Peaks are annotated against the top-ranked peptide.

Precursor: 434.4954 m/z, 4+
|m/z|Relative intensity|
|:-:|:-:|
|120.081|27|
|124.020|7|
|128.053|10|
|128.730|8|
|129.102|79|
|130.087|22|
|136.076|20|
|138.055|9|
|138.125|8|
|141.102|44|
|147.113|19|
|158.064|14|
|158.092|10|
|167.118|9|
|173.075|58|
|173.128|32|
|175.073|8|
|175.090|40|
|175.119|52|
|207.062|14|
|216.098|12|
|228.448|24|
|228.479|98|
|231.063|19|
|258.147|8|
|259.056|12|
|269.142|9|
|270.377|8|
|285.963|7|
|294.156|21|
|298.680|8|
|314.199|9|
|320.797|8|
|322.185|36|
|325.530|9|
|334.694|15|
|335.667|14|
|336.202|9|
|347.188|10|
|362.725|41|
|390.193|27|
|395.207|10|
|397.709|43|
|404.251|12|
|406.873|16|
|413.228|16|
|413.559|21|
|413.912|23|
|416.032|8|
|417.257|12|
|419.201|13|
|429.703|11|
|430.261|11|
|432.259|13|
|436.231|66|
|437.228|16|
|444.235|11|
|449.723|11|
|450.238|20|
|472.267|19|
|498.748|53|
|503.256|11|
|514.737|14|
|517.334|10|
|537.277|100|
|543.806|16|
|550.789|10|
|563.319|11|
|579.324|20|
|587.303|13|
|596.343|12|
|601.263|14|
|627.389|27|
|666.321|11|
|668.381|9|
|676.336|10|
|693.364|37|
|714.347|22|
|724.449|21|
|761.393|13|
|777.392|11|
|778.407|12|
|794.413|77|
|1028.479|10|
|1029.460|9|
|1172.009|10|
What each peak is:
129.102	y1-H2O
130.087	y1-NH3
147.113	y1
173.128	a2
314.199	y5++
325.530	y8+++
362.725	y6++
417.257	y3
449.723	b8++
627.389	y5
724.449	y6
761.393	b7
First choice: SLTRDTSHIPPLNRK (fairly confident, 90%)
Modified residues: none; Formula: C74H127N25O23; Matched intensity: 16%; Backbone bonds with an ion: 6 of 14; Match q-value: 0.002; Protein: Interferon-stimulated 20 kDa exonuclease-like 2 (ISG20L2, Q9H9L3); Residues: 278-292; Taxon: Homo sapiens; Residues the ladder does not order: S1-S7, P11-L12, N13-R14

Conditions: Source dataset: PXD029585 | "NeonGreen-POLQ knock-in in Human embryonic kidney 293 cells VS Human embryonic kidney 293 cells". Organism of origin: Homo sapiens. Nuclear extracts (5 mg) immunoprecipitated with mNeonGreen-Trap magnetic agarose beads, on-bead trypsin/LysC digestion, C18 StageTip desalting; label-free nanoLC-MS/MS on Orbitrap Exploris 480. The protein sample was treated with trypsin for digestion. Instrument used: Orbitrap Exploris 480. Fragmentation used: HCD.